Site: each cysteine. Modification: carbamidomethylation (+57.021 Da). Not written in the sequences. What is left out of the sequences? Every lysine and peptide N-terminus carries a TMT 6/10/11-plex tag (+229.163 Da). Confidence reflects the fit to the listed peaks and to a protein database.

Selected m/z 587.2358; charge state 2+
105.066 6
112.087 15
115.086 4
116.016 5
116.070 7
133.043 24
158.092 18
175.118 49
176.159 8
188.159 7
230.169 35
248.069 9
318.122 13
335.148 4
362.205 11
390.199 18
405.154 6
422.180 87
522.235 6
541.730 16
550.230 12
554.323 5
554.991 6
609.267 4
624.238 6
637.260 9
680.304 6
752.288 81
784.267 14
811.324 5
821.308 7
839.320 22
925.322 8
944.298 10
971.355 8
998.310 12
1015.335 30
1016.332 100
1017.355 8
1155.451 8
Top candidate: CCSDSCR
How sure: 99%
Runners-up: none found
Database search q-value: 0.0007
Residues whose order the peaks leave open: none
Fragment assignments:
m/z 422.180: y3
m/z 752.288: b4
m/z 175.118: y1
m/z 230.169: intact tag
m/z 133.043: immonium C(cam)
m/z 839.320: b5
m/z 158.092: y1-NH3
m/z 390.199: b1
m/z 112.087: immonium R-NH3
m/z 784.267: y6
m/z 318.122: y2-NH3
m/z 550.230: b2
m/z 362.205: a1
m/z 637.260: b3
m/z 248.069: internal-CS
m/z 821.308: b5-H2O
m/z 624.238: y5
m/z 405.154: y3-NH3
m/z 522.235: a2
m/z 811.324: a5
m/z 609.267: a3
m/z 335.148: y2

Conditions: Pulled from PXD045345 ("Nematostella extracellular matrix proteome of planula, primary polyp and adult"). The biological source of the sample is Nematostella vectensis. Experimental condition: material: decellularized mesoglea (extracellular matrix). Protein digestion was performed with trypsin. Spectra from Q Exactive.